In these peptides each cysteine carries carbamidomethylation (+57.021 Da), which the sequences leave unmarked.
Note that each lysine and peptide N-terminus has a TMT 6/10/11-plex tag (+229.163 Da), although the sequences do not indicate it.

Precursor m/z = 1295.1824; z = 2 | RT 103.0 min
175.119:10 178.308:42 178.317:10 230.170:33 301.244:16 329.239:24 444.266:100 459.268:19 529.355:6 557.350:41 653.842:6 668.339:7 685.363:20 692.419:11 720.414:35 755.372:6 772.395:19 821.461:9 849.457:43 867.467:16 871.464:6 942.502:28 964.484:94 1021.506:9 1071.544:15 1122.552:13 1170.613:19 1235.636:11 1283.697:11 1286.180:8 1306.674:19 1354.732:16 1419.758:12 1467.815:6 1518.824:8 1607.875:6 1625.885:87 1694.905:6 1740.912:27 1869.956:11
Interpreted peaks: 175.119: y1+ +R, 459.268: y4+ +LGN, 685.363: y6+ +PE, 772.395: y7+ +S, 871.464: y8+ +V, 942.502: y9+ +A, 1071.544: y10+ +E, 1170.613: y11+ +V, 1283.697: y12+ +I, 1354.732: y13+ +A, 1467.815: y14+ +I, 1625.885: y16+ +GT, 1740.912: y17+ +N[Deamidated], 1869.956: y18+ +E, 329.239: b1+ +V, 444.266: b2+ +D, 557.350: b3+ +L, 720.414: b4+ +Y, 849.457: b5+ +E, 964.484: b6+ +N[Deamidated], 1021.506: b7+ +G, 1122.552: b8+ +T, 1235.636: b9+ +I, 1306.674: b10+ +A, 1419.758: b11+ +I, 1518.824: b12+ +V, 668.339: y6-NH3+, 755.372: y7-NH3+, 1607.875: y16-H2O+, 301.244: a1+, 529.355: a3+, 692.419: a4+, 821.461: a5+, 1286.180: p-H2O++, 230.170: tag ion
Best candidate: VDLYEN[Deamidated]GTIAIVEAVSPELGNR
How sure: near certain, 99%
Close rivals: none
Share of listed intensity explained: 91%
Observed mass: 2588.350 Da
Order not fixed by the main ion series: P17-E18, L19-N21

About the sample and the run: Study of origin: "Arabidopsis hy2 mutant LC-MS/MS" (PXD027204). Sample origin: Arabidopsis thaliana. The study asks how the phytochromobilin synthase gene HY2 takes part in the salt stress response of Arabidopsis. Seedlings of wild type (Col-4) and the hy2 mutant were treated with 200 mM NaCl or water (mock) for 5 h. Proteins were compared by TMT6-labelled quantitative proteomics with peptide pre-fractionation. Experimental condition: strain: Col-4; material: seedlings; genotype: wild type; medium: half-strength Murashige and Skoog, 1% sucrose, agar; fraction: 5. For digestion, trypsin was used. Tandem mass spectra were obtained on Orbitrap Fusion Lumos by means of HCD fragmentation.